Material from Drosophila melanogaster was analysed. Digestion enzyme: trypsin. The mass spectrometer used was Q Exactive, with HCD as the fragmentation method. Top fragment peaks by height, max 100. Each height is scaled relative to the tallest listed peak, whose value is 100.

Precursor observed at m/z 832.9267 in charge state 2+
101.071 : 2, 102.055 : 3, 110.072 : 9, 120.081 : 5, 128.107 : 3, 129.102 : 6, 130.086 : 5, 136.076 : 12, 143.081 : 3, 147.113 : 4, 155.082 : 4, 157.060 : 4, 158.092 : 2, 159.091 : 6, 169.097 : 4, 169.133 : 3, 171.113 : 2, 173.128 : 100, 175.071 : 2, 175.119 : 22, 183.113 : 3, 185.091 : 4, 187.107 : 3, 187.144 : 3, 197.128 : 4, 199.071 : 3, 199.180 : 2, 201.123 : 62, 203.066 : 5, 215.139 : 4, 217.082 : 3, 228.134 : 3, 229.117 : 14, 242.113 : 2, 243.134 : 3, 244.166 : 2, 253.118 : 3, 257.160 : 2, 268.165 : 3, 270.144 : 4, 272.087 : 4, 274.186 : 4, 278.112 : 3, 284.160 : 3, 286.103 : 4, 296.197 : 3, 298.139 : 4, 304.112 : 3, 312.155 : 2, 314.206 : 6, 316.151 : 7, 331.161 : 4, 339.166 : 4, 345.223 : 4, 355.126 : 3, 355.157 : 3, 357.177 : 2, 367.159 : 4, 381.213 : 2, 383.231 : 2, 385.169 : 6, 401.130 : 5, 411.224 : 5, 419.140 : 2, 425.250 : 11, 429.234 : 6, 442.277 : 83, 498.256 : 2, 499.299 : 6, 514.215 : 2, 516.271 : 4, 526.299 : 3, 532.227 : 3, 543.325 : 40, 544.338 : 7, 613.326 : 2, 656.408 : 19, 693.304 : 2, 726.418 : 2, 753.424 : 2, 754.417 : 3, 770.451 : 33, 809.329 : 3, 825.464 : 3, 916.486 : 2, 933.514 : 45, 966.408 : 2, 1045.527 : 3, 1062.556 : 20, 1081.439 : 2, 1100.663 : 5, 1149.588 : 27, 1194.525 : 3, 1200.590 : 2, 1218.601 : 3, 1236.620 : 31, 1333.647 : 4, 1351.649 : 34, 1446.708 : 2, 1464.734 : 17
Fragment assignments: 175.119 (y1) | 274.186 (y2) | 345.223 (y3) | 442.277 (y4) | 543.325 (y5) | 656.408 (y6) | 770.451 (y7) | 933.514 (y8) | 1062.556 (y9) | 1149.588 (y10) | 1236.620 (y11) | 1351.649 (y12) | 1464.734 (y13) | 201.123 (b2) | 314.206 (b3) | 429.234 (b4) | 516.271 (b5) | 158.092 (y1-17) | 257.160 (y2-17) | 425.250 (y4-17) | 526.299 (y5-17) | 753.424 (y7-17) | 916.486 (y8-17) | 1045.527 (y9-17) | 1218.601 (y11-18) | 1333.647 (y12-18) | 1446.708 (y13-18) | 183.113 (b2-18) | 296.197 (b3-18) | 411.224 (b4-18) | 498.256 (b5-18) | 173.128 (a2) | 157.060 (internal SS-18) | 169.097 (internal PA) | 171.113 (internal AV) | 175.071 (internal SS) | 187.144 (internal LT-28) | 197.128 (internal LT-18) | 199.071 (internal SE-18) | 203.066 (internal DS) | 215.139 (internal LT) | 217.082 (internal SE) | 228.134 (internal NL) | 229.117 (internal LD) | 268.165 (internal PAV) | 270.144 (internal TPA) | 278.112 (internal YN) | 286.103 (internal SSE-18) | 298.139 (internal LDS-18) | 304.112 (internal SSE) | 316.151 (internal LDS) | 383.231 (internal LTPA) | 419.140 (internal DSSE) | 102.055 (immonium E) | 136.076 (immonium Y)
Match: SILDSSEYNLTPAVR (0.99)
Modifications: none
Formula: C72H117N19O26
Calculated monoisotopic mass: 1663.8417 Da
Precursor error: -1.7 ppm
Bonds covered: 13 of 14
Order not shown by the fragments: S1-I2